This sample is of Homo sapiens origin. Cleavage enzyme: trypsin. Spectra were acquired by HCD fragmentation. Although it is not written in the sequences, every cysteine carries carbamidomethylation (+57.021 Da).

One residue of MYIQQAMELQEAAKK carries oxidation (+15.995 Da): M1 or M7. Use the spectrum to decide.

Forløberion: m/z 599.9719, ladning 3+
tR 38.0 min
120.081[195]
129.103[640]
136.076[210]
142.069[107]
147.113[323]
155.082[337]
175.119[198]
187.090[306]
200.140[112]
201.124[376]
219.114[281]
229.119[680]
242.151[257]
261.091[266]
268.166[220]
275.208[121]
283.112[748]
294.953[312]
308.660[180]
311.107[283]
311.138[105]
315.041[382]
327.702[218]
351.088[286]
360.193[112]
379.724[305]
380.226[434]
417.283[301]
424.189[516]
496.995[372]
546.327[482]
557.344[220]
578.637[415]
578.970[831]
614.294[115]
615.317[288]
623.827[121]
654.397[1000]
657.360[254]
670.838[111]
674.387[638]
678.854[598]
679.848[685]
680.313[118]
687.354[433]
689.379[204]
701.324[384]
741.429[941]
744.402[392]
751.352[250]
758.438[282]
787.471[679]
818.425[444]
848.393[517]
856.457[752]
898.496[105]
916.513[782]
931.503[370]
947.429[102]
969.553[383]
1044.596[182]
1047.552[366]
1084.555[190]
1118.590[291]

The modification must be on M1, not on M7, to fit b3 at 424.189, y13++ at 744.402 and y9 at 1047.552. The site turns out to be M1: M(+15.99)YIQQAMELQEAAKK.

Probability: 99%
Peaks accounted for: 578.970: prec-CH4SO+++ isotope; 916.513: y8; 283.112: a2; 787.471: y7; 129.103: y1-H2O; 674.387: y6; 678.854: y12-H2O++; 424.189: b3; 546.327: y5; 578.637: prec-CH4SO+++; 744.402: y13++; 1047.552: y9; 147.113: y1; 417.283: y4; 1118.590: y10; 615.317: y11-NH3++; 311.107: b2; 657.360: y6-NH3; 751.352: b6; 136.076: Y immonium; 275.208: y2; 623.827: y11++; 680.313: b5; 360.193: b3-CH4SO; 898.496: y8-H2O; 947.429: b8-CH4SO